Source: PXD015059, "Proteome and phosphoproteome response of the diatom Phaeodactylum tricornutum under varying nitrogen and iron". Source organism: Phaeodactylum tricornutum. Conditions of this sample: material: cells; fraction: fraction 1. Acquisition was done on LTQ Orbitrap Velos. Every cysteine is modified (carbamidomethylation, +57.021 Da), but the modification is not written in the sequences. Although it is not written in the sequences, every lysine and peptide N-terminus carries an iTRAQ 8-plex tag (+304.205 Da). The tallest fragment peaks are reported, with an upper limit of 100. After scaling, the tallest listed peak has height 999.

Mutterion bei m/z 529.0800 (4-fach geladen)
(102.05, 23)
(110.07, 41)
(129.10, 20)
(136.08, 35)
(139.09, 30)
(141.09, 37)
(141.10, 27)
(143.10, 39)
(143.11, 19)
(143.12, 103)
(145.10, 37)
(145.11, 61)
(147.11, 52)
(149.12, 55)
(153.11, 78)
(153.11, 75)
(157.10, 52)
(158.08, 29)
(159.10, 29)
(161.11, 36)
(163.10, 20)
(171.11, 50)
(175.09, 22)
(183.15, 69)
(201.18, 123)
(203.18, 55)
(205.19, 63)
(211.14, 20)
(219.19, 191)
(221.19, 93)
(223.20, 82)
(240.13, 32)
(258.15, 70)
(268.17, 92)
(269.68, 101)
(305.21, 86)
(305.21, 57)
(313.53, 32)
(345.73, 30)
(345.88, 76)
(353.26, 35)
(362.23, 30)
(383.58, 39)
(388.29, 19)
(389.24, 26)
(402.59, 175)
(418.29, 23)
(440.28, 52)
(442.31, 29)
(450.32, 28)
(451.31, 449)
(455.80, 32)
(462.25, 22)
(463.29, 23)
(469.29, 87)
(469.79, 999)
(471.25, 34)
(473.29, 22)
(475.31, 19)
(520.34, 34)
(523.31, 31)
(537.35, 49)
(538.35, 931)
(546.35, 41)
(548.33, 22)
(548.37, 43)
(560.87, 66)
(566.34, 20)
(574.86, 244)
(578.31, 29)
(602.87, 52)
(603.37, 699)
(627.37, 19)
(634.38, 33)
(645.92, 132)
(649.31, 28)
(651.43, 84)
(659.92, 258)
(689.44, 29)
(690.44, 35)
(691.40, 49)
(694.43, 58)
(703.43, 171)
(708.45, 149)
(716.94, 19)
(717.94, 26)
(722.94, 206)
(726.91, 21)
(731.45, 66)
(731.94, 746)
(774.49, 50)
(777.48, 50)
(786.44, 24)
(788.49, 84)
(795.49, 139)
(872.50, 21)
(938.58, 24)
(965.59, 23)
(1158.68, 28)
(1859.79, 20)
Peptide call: GSGKPLGLSGLSK, near certain
Modified residues: only the fixed ones | Chemical formula: C73[13C]21H165N24[15N]3O26 | Calculated mass: 2112.3035 Da | Intensity explained: 66% | Precursor neutral mass: 2112.291 Da | Order not fixed by the main ion series: S2-K4, P5-L6
Fragment assignments: 143.12 -> int LG-CO, 171.11 -> int LG, 183.15 -> int PL-CO, 211.14 -> int PL, 240.13 -> int GLS-H2O, 258.15 -> int GLS, 268.17 -> int PLG, 269.68 -> y2++, 305.21 -> intact tag, 345.73 -> y4-H2O++, 362.23 -> b1, 389.24 -> y5-H2O++, 451.31 -> y1, 469.79 -> b4++, 520.34 -> y2-H2O, 538.35 -> y2, 574.86 -> b6++, 603.37 -> b7++, 651.43 -> y3, 659.92 -> b8++, 690.44 -> y4-H2O, 694.43 -> b9-H2O++, 703.43 -> b9++, 708.45 -> y4, 722.94 -> b10-H2O++, 731.94 -> b10++, 777.48 -> y5-H2O, 788.49 -> b11++, 795.49 -> y5, 938.58 -> b4, 965.59 -> y7